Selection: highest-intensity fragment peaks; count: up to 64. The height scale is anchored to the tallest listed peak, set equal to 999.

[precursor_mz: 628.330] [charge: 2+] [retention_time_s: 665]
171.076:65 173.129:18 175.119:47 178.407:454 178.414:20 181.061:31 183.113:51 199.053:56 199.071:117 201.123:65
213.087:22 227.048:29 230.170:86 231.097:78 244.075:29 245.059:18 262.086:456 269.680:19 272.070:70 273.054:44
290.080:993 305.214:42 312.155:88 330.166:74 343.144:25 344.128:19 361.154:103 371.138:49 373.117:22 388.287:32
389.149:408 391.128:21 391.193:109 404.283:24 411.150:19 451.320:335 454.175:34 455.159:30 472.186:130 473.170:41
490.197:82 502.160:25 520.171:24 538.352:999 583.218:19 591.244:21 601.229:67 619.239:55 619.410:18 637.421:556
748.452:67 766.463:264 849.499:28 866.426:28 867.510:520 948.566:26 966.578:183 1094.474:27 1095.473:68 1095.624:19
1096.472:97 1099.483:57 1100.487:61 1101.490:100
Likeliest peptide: C[Carbamidomethyl]EVTEVSK[TMTpro]
Confidence in the match: 99%
Not ruled out: none
Modified residues: carbamidomethylation on C1 and a TMTpro tag on K8
Chemical formula: C46[13C]7H91N11[15N]2O19S
Bonds covered: 7 of 7
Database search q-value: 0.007
Source protein: Activator of 90 kDa heat shock protein ATPase homolog 1 (AHSA1, O95433)
Residues: 56-63
Organism: Homo sapiens
Fragment annotation: 173.129 = internal VT-CO | 183.113 = internal VT-H2O | 201.123 = internal VT | 213.087 = internal TE-H2O | 231.097 = internal TE | 262.086 = a2 | 272.070 = b2-H2O | 290.080 = b2 | 305.214 = whole tag | 312.155 = internal EVT-H2O | 330.166 = internal EVT | 361.154 = a3 | 371.138 = b3-H2O | 389.149 = b3 | 451.320 = y1 | 472.186 = b4-H2O | 490.197 = b4 | 538.352 = y2 | 591.244 = a5 | 601.229 = b5-H2O | 619.239 = b5 | 619.410 = y3-H2O | 637.421 = y3 | 748.452 = y4-H2O | 766.463 = y4 | 849.499 = y5-H2O | 867.510 = y5 | 948.566 = y6-H2O | 966.578 = y6 | 1095.624 = y7

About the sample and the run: The analysed material came from Homo sapiens. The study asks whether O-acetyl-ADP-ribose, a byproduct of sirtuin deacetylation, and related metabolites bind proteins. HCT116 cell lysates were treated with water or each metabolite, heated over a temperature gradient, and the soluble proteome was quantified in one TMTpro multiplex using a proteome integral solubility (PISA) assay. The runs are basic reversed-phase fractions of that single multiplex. Recorded for this sample: strain: HCT116; material: cell lysate; extract: soluble fraction after 48-58 °C heat gradient; multiplexed treatments: water control, O-acetyl-ADP-ribose, ADP-ribose, nicotinamide, NAD, AMP (1 mM each). Enzymatic digestion was performed using trypsin. The mass spectrometer used was Orbitrap Fusion Lumos, with HCD as the fragmentation method.